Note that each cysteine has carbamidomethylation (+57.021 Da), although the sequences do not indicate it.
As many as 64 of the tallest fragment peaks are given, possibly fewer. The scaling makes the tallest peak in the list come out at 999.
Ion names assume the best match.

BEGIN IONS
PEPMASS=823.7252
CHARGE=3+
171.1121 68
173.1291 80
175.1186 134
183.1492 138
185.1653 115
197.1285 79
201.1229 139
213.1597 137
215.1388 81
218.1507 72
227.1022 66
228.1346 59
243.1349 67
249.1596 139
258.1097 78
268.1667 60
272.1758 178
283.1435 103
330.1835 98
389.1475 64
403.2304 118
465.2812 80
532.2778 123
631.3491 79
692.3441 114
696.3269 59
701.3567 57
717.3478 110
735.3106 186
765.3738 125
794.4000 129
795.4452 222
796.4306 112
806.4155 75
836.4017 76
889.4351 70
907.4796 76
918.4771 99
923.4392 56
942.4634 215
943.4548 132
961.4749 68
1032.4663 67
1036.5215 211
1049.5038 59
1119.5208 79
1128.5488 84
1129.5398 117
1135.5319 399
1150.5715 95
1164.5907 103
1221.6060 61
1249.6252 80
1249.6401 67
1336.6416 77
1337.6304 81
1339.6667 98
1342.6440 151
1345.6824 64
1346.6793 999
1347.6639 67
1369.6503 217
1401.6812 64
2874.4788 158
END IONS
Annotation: 403.2304 y4, 532.2778 y5, 631.3491 y6, 794.4000 y7, 907.4796 y8, 1036.5215 y9, 1164.5907 y10, 389.1475 b3, 735.3106 b6
Best match: CLDFQAPESASVQEIYVEAQGK (90%)
Elemental formula: C107H165N27O38S | Monoisotopic mass: 2468.1530 Da | Share of listed intensity explained: 14% | Cleavages seen: 9 of 21 | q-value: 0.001 | Source protein: Alpha-2-macroglobulin-like protein 1 isoform X1 (a2m2b, A0A8N7T6S1) | Species: Danio rerio | Precursor neutral mass: 2468.154 Da

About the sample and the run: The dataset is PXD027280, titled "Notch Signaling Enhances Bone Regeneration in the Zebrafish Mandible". This sample is of Danio rerio origin. Recorded for this sample: material: regenerating mandible tissue. Proteins were cut into peptides with trypsin. MS used: Q Exactive HF. Where isotope peaks gave a fragment's charge, it was converted to its singly charged m/z.